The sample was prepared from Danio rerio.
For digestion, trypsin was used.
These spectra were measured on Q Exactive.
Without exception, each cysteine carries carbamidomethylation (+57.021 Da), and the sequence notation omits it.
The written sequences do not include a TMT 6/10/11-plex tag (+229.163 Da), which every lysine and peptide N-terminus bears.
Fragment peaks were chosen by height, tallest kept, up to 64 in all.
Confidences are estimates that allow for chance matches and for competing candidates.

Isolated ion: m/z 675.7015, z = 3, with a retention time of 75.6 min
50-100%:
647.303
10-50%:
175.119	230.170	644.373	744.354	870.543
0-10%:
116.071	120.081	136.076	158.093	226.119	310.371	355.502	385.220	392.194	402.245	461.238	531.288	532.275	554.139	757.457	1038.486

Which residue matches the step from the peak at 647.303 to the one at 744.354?
The residue matching the gap of 97.051 is proline (P), residue mass 97.053.

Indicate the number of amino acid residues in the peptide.
17 residues long.

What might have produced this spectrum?
ACADPPAGSVILLENLR (very strong, 99%)

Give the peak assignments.
y1-17 at 158.09, y1 at 175.12, internal PAG at 226.12, tag ion at 230.17, y3-17 at 385.22, y3 at 402.25, b2 at 461.24, y4 at 531.29, b3 at 532.28, y5 at 644.37, b4 at 647.30, b5 at 744.35, y6 at 757.46, y7 at 870.54, b9-18 at 1038.49

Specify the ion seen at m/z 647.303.
The signal at m/z 647.303 corresponds to b4, namely the first 4 residues (ACAD), charge 1+.

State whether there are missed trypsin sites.
The peptide contains none.